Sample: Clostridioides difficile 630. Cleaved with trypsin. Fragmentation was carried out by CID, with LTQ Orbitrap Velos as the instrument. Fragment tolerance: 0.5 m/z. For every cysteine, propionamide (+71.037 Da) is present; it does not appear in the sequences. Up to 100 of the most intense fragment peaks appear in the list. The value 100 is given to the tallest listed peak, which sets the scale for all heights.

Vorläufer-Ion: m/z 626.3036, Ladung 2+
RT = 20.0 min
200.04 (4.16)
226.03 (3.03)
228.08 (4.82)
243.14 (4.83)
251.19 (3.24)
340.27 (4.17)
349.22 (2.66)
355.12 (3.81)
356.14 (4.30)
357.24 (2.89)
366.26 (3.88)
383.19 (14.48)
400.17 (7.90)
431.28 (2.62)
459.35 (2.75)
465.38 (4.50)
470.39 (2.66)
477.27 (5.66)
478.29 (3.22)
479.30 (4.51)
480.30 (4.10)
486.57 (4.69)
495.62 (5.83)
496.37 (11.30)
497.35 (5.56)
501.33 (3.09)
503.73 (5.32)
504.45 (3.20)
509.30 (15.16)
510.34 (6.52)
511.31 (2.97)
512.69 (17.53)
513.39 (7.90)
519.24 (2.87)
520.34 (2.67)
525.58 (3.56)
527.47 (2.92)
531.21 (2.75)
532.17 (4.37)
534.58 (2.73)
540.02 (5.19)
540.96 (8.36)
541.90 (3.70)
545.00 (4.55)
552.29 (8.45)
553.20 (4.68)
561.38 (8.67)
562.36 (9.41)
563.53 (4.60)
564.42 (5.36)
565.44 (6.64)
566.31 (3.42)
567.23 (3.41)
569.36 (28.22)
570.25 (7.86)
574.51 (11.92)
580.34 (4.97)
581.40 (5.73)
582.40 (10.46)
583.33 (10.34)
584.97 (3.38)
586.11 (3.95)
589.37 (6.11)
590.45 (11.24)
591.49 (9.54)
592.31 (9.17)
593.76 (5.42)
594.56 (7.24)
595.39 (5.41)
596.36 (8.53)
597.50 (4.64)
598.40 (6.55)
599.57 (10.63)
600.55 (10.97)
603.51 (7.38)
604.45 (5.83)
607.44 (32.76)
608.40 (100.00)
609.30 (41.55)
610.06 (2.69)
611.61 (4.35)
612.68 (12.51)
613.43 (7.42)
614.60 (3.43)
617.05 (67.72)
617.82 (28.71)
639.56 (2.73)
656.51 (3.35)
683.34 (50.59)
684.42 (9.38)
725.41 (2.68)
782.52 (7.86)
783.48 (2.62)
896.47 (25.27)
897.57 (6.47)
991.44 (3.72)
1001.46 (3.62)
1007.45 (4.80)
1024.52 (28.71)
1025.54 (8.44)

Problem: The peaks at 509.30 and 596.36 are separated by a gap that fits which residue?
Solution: The separation is 87.06, consistent with serine (S) at residue mass 87.03.

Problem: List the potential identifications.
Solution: NIQNVSSCTSK
Assignment confidence: high, 99%
Close rivals: nothing close

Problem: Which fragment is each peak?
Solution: 228.08: b2, 356.14: b3, 509.30: y4, 510.34: y4 13C, 512.69: y9^2, 552.29: b5-17, 569.36: b5, 570.25: b5 13C, 596.36: y5, 617.05: precursor-18^2, 683.34: y6, 684.42: y6 13C, 725.41: b7-18, 896.47: y8, 897.57: y8 13C, 1001.46: b9-17, 1007.45: y9-17, 1024.52: y9, 1025.54: y9 13C

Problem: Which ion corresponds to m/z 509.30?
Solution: m/z 509.30 corresponds to y4, i.e. the last 4 residues (CTSK), charge 1+.

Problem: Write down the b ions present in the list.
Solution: b2, b3 and b5.

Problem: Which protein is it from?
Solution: Transcription antiterminator, PTS operon regulator (CD630_30160, Q184K6), residues 499 to 509.

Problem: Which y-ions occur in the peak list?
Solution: y4, y5, y6, y8 and y9.